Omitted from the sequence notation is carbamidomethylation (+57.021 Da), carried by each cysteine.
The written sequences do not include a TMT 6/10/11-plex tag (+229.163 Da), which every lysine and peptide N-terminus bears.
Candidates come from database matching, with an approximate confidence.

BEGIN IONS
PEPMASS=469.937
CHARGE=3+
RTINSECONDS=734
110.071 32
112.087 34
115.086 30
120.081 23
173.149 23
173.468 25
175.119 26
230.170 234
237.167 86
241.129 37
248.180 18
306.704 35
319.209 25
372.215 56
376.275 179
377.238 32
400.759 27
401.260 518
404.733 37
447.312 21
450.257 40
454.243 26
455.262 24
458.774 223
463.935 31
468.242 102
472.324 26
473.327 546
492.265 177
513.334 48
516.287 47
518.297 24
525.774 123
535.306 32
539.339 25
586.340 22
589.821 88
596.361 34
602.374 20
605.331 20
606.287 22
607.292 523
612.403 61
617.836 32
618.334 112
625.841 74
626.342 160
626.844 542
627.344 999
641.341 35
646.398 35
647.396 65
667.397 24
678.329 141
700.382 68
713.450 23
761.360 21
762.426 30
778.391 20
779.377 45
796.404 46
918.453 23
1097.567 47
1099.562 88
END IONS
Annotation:
  376.275 y1 +K
  473.327 y2 +P
  237.167 y2²⁺
  401.260 y5²⁺ +ATR
  458.774 y6²⁺ +D
  516.287 y7²⁺ +D
  377.238 b1 +F
  492.265 b2 +D
  607.292 b3 +D
  678.329 b4 +A
  779.377 b5 +T
  468.242 b6²⁺ +R
  612.403 y3-NH3
  306.704 y3-NH3²⁺
  713.450 y4-NH3
  450.257 y6-NH3²⁺
  761.360 b5-H2O
  918.453 b6-NH3
  463.935 precursor-H2O³⁺
  112.087 imm(R-NH3)
  120.081 imm(F)
  230.170 cleaved tag
Proposed peptide: FDDATRPK (0.99)
Mods: only the fixed ones
Theoretical neutral mass: 1406.7924 Da
Taxon: Chaetomium thermophilum

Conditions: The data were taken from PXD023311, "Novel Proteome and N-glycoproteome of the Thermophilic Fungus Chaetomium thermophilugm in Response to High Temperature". Species of origin: Thermochaetoides thermophila. Protease for the digest: trypsin. The peptide ions were fragmented by HCD; the mass spectrometer was Q Exactive Plus.